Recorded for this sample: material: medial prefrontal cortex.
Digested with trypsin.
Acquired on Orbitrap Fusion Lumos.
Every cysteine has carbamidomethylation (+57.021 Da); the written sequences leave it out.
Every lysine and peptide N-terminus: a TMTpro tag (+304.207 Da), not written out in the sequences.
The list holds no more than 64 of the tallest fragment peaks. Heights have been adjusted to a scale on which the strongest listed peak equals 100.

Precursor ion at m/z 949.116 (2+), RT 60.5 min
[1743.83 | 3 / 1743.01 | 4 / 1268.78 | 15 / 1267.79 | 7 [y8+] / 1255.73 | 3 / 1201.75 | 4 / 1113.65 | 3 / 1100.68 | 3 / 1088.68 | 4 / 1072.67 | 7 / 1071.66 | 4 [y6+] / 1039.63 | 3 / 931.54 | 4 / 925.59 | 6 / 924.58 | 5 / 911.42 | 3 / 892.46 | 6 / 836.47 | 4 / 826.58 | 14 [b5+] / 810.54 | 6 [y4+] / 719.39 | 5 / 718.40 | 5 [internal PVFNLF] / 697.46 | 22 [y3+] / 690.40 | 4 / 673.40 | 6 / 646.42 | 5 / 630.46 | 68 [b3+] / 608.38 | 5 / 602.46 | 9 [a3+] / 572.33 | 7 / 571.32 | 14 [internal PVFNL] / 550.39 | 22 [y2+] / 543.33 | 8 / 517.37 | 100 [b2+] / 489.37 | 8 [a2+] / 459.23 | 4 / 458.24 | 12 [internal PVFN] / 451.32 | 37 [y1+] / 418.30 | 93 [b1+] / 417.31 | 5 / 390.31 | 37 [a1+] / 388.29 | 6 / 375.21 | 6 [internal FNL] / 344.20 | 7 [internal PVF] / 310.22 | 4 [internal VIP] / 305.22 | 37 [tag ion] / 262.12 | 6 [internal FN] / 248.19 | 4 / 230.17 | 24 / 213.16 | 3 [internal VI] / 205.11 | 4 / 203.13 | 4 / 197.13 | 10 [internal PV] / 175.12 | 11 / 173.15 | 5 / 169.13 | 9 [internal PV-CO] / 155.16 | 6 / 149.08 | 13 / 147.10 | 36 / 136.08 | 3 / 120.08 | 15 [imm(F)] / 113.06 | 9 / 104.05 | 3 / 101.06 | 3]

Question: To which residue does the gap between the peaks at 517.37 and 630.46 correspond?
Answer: The gap comes to 113.09. The residue that fits is leucine or isoleucine (L/I), residue mass 113.08.

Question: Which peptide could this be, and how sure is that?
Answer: IVIPVFNLFVK
Confidence: 99%

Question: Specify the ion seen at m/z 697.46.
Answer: The ion observed at m/z 697.46 is y3+. It represents the last 3 residues (FVK), charge 1+.

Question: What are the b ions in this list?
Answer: b1, b2, b3 and b5.